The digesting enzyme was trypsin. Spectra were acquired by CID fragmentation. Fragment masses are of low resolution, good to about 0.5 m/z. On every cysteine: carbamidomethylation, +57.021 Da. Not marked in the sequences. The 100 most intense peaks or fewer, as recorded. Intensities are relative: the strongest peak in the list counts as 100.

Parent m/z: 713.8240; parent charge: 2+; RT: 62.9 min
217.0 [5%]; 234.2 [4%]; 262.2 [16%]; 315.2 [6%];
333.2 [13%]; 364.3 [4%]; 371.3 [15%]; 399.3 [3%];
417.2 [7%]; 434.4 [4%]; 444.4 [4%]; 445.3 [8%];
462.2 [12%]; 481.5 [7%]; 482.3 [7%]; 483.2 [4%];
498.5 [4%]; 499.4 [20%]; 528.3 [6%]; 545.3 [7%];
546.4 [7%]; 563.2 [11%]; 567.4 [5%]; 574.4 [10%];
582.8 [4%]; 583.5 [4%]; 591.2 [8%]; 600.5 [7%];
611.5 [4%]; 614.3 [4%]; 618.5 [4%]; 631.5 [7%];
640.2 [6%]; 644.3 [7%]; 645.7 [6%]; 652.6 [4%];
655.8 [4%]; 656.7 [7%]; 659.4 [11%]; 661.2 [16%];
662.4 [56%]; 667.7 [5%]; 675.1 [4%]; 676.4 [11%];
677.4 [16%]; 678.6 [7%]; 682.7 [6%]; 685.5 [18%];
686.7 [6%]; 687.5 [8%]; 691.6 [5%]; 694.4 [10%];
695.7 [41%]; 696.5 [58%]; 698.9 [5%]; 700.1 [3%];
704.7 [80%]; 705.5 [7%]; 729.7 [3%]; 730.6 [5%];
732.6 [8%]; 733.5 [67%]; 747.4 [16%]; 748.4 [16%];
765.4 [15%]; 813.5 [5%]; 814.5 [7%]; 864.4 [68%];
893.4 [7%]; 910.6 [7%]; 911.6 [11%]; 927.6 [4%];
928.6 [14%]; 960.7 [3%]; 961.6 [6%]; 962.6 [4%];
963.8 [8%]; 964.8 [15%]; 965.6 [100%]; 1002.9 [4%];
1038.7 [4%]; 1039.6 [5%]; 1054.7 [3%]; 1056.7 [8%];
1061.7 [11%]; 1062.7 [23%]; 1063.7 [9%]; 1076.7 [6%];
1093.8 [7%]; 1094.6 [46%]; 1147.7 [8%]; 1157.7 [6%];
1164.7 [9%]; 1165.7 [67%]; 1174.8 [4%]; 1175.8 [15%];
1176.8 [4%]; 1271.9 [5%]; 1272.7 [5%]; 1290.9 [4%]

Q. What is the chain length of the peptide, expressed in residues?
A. Length: 12 residues.

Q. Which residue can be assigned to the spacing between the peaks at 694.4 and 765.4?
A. A difference of 71.0 is observed; it matches alanine (A), residue mass 71.0.

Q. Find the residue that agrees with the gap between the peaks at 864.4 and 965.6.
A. The gap comes to 101.2. The residue that fits is threonine (T), residue mass 101.0.

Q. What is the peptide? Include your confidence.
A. FNAETMAYQTDK[Label:13C(6)15N(2)]
How sure: 99%

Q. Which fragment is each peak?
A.
m/z 234.2: a2
m/z 262.2: b2
m/z 315.2: b3-H2O
m/z 333.2: b3
m/z 371.3: y3
m/z 434.4: a4
m/z 444.4: b4-H2O
m/z 445.3: b4-NH3
m/z 462.2: b4
m/z 499.4: y4
m/z 545.3: b5-H2O
m/z 574.4: y10-H2O²⁺
m/z 662.4: y5
m/z 676.4: b6-H2O
m/z 677.4: b6-NH3
m/z 678.6: b6-NH3 iso1
m/z 694.4: b6
m/z 704.7: precursor-H2O²⁺
m/z 733.5: y6
m/z 747.4: b7-H2O
m/z 748.4: b7-NH3
m/z 765.4: b7
m/z 864.4: y7
m/z 928.6: b8
m/z 965.6: y8
m/z 1039.6: b9-NH3
m/z 1056.7: b9
m/z 1094.6: y9
m/z 1157.7: b10
m/z 1165.7: y10

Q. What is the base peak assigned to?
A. Ion: y8. m/z: 965.6. Corresponds to the last 8 residues (TMAYQTDK), charge 1+.

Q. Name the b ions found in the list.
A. b2, b3, b4, b6, b7, b8, b9 and b10.

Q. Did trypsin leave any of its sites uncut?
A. There are none.

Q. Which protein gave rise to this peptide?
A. Haloacid dehalogenase-like hydrolase (NWMN_2054, A0A0H3K9Q4), residues 199 to 210.